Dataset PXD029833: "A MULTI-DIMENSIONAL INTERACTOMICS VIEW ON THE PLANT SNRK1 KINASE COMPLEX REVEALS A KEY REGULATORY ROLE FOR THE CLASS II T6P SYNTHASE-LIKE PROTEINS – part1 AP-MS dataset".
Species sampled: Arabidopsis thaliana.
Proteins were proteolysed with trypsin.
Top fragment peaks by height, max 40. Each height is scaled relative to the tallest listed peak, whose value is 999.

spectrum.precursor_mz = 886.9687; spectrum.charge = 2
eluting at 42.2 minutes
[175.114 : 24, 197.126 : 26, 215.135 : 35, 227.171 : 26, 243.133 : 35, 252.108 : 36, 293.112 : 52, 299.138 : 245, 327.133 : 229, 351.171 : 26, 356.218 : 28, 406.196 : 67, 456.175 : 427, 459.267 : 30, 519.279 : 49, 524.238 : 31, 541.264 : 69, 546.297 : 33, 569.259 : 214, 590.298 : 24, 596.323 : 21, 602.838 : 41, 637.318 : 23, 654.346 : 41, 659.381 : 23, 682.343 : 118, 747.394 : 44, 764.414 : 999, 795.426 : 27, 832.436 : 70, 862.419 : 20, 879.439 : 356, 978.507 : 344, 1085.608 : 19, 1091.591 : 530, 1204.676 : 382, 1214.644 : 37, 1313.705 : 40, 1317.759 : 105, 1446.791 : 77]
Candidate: YYEIILVDPAHNAVR (99%)
Modified residues: none; Monoisotopic mass: 1771.9257 Da; Matched intensity: 93%; Bonds covered: 9 of 14; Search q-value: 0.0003; Neutral mass: 1771.923 Da; Order not fixed by the main ion series: P9-A10, N12-R15
Fragment annotation:
[175.114 : 24 ?, 197.126 : 26 ?, 215.135 : 35 ?, 227.171 : 26 ?, 243.133 : 35 EI internal, 252.108 : 36 HN internal, 293.112 : 52 YE internal, 299.138 : 245 a2, 327.133 : 229 b2, 351.171 : 26 ?, 356.218 : 28 EII internal, 406.196 : 67 YEI internal, 456.175 : 427 b3, 459.267 : 30 y4, 519.279 : 49 YEII internal, 524.238 : 31 ?, 541.264 : 69 a4, 546.297 : 33 y10^2+, 569.259 : 214 b4, 590.298 : 24 PAHNAV internal, 596.323 : 21 y5, 602.838 : 41 y11^2+, 637.318 : 23 ?, 654.346 : 41 a5, 659.381 : 23 y12^2+, 682.343 : 118 b5, 747.394 : 44 y7-NH3, 764.414 : 999 y7, 795.426 : 27 b6, 832.436 : 70 ?, 862.419 : 20 y8-NH3, 879.439 : 356 y8, 978.507 : 344 y9, 1085.608 : 19 ?, 1091.591 : 530 y10, 1204.676 : 382 y11, 1214.644 : 37 ?, 1313.705 : 40 ?, 1317.759 : 105 y12, 1446.791 : 77 y13]